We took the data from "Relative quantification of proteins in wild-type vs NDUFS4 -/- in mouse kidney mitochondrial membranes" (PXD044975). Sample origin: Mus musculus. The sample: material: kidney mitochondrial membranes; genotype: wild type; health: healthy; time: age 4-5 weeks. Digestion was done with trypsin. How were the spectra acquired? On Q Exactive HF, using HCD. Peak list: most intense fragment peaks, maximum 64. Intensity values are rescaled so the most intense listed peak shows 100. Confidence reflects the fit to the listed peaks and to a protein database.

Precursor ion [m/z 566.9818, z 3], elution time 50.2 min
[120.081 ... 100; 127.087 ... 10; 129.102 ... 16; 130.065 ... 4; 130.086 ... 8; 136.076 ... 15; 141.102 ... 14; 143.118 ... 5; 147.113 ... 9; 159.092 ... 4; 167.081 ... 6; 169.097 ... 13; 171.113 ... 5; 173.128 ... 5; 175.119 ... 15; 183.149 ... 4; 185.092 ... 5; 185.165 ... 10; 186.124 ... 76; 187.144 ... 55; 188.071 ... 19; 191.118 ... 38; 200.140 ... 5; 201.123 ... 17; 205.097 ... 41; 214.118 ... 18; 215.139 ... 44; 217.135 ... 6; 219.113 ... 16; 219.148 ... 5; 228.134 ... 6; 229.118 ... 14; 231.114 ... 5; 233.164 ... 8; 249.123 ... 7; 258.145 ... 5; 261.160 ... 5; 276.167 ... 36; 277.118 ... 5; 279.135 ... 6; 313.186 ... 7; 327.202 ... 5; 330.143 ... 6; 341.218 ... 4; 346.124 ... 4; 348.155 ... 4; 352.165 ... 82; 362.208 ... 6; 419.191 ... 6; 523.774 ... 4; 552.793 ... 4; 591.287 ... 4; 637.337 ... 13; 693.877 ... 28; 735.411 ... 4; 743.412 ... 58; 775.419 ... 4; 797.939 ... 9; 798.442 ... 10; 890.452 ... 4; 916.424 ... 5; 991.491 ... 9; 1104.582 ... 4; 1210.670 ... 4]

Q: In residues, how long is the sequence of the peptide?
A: The peptide has 14 residues.

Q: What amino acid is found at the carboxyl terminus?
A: R, that is, arginine.

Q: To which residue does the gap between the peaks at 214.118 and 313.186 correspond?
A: Taking the difference yields 99.068, in agreement with valine (V), residue mass 99.068.

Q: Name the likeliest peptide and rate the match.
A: NVVINLIGREWETR
P(correct): 99%

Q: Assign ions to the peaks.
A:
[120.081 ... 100 none; 127.087 ... 10 none; 129.102 ... 16 none; 130.065 ... 4 none; 130.086 ... 8 none; 136.076 ... 15 none; 141.102 ... 14 none; 143.118 ... 5 none; 147.113 ... 9 none; 159.092 ... 4 Imm-W; 167.081 ... 6 none; 169.097 ... 13 none; 171.113 ... 5 none; 173.128 ... 5 none; 175.119 ... 15 y1; 183.149 ... 4 none; 185.092 ... 5 none; 185.165 ... 10 none; 186.124 ... 76 a2; 187.144 ... 55 none; 188.071 ... 19 none; 191.118 ... 38 none; 200.140 ... 5 none; 201.123 ... 17 none; 205.097 ... 41 none; 214.118 ... 18 b2; 215.139 ... 44 none; 217.135 ... 6 none; 219.113 ... 16 none; 219.148 ... 5 none; 228.134 ... 6 none; 229.118 ... 14 none; 231.114 ... 5 none; 233.164 ... 8 none; 249.123 ... 7 none; 258.145 ... 5 none; 261.160 ... 5 none; 276.167 ... 36 y2; 277.118 ... 5 none; 279.135 ... 6 none; 313.186 ... 7 b3; 327.202 ... 5 int. VIN; 330.143 ... 6 none; 341.218 ... 4 int. INL; 346.124 ... 4 none; 348.155 ... 4 none; 352.165 ... 82 none; 362.208 ... 6 none; 419.191 ... 6 none; 523.774 ... 4 y8++; 552.793 ... 4 none; 591.287 ... 4 y4; 637.337 ... 13 y10++; 693.877 ... 28 y11++; 735.411 ... 4 none; 743.412 ... 58 y12++; 775.419 ... 4 none; 797.939 ... 9 none; 798.442 ... 10 none; 890.452 ... 4 none; 916.424 ... 5 y7-NH3; 991.491 ... 9 none; 1104.582 ... 4 none; 1210.670 ... 4 none]